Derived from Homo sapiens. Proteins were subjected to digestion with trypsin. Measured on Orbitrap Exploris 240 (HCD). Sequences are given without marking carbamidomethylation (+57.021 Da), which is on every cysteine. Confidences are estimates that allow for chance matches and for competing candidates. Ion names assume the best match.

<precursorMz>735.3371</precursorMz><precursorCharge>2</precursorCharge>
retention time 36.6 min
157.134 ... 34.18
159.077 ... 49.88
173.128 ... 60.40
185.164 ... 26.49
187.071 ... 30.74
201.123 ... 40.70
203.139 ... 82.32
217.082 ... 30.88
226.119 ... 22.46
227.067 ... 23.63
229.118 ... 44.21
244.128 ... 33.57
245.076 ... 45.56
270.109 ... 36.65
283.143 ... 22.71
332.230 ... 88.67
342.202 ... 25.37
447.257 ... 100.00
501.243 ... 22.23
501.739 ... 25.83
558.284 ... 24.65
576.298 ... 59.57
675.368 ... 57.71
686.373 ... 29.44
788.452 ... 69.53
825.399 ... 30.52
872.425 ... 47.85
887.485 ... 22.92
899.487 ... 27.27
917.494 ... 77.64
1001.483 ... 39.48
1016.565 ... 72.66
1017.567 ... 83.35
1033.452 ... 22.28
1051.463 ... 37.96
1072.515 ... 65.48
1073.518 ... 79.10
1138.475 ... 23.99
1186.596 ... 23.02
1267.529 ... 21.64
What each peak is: b2 = 159.077 | y2 = 203.139 | b3-H2O = 270.109 | y7 = 825.399 | b9-H2O = 1033.452 | b9 = 1051.463 | b11 = 1267.529
First choice: GTEDELDKYSEAL (probable, 90%)
PTMs: none
Elemental formula: C62H96N14O27
Explained intensity: 16%
Backbone bonds with an ion: 4 of 12
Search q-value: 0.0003
Observed mass: 1468.660 Da
Residues the ladder does not order: G1-T2, E3-L6, D7-Y9, S10-E11, A12-L13